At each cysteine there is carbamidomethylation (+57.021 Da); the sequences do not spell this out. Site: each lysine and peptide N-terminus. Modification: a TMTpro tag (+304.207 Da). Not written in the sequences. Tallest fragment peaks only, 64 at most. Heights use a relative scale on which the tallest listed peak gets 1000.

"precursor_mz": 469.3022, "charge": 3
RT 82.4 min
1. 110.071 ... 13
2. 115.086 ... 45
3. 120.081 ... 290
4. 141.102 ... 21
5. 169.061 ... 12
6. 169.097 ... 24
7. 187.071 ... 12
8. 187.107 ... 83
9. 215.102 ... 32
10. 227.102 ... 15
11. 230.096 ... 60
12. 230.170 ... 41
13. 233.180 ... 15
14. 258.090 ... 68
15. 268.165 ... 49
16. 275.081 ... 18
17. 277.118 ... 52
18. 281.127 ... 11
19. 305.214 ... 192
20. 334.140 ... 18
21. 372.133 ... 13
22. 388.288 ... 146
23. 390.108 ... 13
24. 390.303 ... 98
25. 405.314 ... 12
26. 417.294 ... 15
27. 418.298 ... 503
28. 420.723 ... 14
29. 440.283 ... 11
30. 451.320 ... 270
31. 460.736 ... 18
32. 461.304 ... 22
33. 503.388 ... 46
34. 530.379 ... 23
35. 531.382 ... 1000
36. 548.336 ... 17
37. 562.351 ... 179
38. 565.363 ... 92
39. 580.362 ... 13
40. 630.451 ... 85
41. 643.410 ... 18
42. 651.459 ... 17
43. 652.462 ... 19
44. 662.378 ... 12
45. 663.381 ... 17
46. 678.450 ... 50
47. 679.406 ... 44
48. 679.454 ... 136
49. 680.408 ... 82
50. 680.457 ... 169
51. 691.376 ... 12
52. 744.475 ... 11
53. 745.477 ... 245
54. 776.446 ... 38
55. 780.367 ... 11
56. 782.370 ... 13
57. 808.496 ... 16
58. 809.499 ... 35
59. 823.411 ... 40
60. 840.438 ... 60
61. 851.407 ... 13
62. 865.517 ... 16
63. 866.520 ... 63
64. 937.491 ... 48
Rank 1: ILVDVE[Dehydrated]K
Match probability: 80%
Competing matches: none
Measured neutral mass: 1404.885 Da
Explained peaks:
451.320: y(1)
562.351: y(2)
776.446: y(4)
418.298: b(1)
531.382: b(2)
630.451: b(3)
745.477: b(4)
643.410: y(3)-H2O
390.303: a(1)
503.388: a(2)
187.107: internal-VD-CO
215.102: internal-VD
305.214: whole tag

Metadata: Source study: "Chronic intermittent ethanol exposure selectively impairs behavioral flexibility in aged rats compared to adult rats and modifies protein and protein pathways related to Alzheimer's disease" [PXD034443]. Source organism: Rattus norvegicus. Conditions of this sample: material: hippocampus; time: young adult (8 weeks old at start); tmt mix: ethanol gavage and water gavage rats; fraction: 8. The sample was digested using trypsin. Mass spectrometer used: Q Exactive HF.